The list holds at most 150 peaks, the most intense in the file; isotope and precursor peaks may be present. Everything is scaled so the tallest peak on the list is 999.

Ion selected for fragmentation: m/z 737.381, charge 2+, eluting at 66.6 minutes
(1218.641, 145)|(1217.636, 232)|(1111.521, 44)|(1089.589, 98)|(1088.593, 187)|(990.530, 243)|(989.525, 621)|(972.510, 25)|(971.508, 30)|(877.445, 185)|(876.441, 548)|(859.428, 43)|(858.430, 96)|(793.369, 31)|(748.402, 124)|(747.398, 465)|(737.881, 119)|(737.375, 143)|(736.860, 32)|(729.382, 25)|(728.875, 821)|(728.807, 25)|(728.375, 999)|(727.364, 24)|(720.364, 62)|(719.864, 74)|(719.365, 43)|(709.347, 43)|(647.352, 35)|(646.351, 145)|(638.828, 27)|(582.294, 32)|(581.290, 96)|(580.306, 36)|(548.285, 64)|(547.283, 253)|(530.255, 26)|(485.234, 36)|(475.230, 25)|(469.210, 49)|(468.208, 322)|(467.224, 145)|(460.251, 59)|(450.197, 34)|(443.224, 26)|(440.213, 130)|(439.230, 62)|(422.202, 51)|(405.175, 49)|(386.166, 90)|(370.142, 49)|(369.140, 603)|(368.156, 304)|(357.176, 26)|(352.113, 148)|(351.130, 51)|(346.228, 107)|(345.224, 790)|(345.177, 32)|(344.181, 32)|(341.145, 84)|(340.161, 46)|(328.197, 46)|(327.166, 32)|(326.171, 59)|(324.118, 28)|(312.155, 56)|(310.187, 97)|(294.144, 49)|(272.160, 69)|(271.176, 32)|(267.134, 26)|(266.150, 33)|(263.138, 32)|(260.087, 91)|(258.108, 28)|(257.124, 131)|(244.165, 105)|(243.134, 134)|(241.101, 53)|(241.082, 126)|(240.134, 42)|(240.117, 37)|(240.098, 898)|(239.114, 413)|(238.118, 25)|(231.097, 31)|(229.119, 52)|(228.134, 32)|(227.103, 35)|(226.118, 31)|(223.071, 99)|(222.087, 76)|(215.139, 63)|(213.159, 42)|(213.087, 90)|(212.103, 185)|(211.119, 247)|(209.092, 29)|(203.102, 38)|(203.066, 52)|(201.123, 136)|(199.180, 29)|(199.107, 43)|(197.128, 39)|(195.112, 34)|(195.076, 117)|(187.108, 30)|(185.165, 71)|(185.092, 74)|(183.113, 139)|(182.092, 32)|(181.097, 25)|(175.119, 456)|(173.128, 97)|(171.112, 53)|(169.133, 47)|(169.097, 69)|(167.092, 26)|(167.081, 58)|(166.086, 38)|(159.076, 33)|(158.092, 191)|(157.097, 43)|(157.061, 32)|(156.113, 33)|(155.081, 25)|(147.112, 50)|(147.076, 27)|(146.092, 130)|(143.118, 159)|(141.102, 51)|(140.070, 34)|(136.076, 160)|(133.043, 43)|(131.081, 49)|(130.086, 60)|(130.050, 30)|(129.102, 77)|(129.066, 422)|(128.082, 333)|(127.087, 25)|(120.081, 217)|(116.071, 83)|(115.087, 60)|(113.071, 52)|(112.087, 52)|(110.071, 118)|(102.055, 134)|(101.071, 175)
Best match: QQEVLETVSDGLR [very high]
Elemental formula: C61H104N18O24
Theoretical neutral mass: 1472.7471 Da
Intensity explained: 71%
Bonds covered: 10 of 12
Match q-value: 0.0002
Precursor neutral mass: 1472.747 Da
Residues the ladder does not order: G11-L12
Peak assignments:
175.119: y1
345.224: y3
460.251: y4
547.283: y5
646.351: y6
747.398: y7
876.441: y8
989.525: y9
1088.593: y10
1217.636: y11
257.124: b2
386.166: b3
485.234: b4
727.364: b6
158.092: y1-NH3
271.176: y2-NH3
328.197: y3-NH3
443.224: y4-NH3
530.255: y5-NH3
858.430: y8-H2O
971.508: y9-H2O
239.114: b2-H2O
240.098: b2-NH3
368.156: b3-H2O
369.140: b3-NH3
467.224: b4-H2O
468.208: b4-NH3
580.306: b5-H2O
581.290: b5-NH3
709.347: b6-H2O
1111.521: b10-H2O
101.071: a1
728.375: precursor-H2O++
737.375: precursor++
143.118: int GL-CO
169.097: int VS-H2O
171.112: int GL
173.128: int TV-CO
183.113: int TV-H2O
185.165: int VL-CO
187.108: int VS
201.123: int TV
203.066: int SD
203.102: int ET-CO
213.087: int ET-H2O
213.159: int VL
215.139: int LE-CO
229.119: int EV
231.097: int ET
243.134: int LE
258.108: int QE
260.087: int SDG
326.171: int LET-H2O
344.181: int LET
357.176: int QEV
102.055: E immonium
112.087: R-NH3 immonium
240.117: b2-H2O iso1
346.228: y3 iso1
370.142: b3-NH3 iso1
469.210: b4-NH3 iso1
548.285: y5 iso1
582.294: b5-NH3 iso1
647.352: y6 iso1
728.875: precursor-H2O++ iso1
729.382: precursor-H2O++ iso2
737.881: precursor++ iso1
748.402: y7 iso1
859.428: y8-H2O iso1
877.445: y8 iso1
972.510: y9-H2O iso1
990.530: y9 iso1
1089.589: y10 iso1
1218.641: y11 iso1

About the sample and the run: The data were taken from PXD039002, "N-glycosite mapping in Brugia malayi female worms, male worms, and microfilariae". Sample organism: Brugia malayi. Proteolysis was carried out with trypsin. MS2 spectra: HCD, acquired on Q Exactive.